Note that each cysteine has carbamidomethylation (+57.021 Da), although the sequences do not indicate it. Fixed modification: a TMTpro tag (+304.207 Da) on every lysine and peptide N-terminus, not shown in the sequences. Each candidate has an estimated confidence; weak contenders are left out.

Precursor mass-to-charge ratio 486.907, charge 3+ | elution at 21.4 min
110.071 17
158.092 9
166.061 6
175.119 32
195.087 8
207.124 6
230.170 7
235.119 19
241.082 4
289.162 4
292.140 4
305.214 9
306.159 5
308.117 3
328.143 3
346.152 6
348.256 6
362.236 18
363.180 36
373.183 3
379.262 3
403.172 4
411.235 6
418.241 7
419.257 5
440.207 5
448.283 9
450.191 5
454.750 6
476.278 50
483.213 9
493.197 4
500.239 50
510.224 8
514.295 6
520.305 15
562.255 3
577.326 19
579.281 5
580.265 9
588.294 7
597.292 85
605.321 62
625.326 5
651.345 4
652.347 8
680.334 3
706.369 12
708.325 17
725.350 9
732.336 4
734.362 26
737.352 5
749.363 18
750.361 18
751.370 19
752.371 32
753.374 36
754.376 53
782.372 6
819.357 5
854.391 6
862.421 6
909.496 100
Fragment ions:
y1	175.119
y2	306.159
y3	363.180
y4	500.239
y5	597.292
y6	725.350
y7	854.391
b1	362.236
b2	476.278
b3	605.321
b4	734.362
b5	862.421
y1-NH3	158.092
y3-NH3	346.152
y4-NH3	483.213
y5-NH3	580.265
y6-NH3	708.325
b3-NH3	588.294
a2	448.283
a3	577.326
a4	706.369
internal HG	195.087
internal PH-CO	207.124
internal PH	235.119
internal PHG	292.140
immonium H	110.071
cleaved tag	305.214
Likeliest peptide: GNEEQPHGMR
Reliability: 0.99
PTMs: only the fixed ones
Formula: C53[13C]7H96N18[15N]2O20S
Share of listed intensity explained: 56%
Source protein: Low-density lipoprotein receptor (Ldlr, P35951)
Location: 781-790
Measured neutral mass: 1457.699 Da
Order taken from the database: none

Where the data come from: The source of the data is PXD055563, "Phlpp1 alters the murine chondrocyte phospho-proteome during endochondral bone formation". Taxonomy: Mus musculus. Experimental condition: material: chondrocytes; extract: total protein (unenriched); fraction: 09. Enzyme used for proteolysis: trypsin. Acquisition instrument: Orbitrap Fusion Lumos.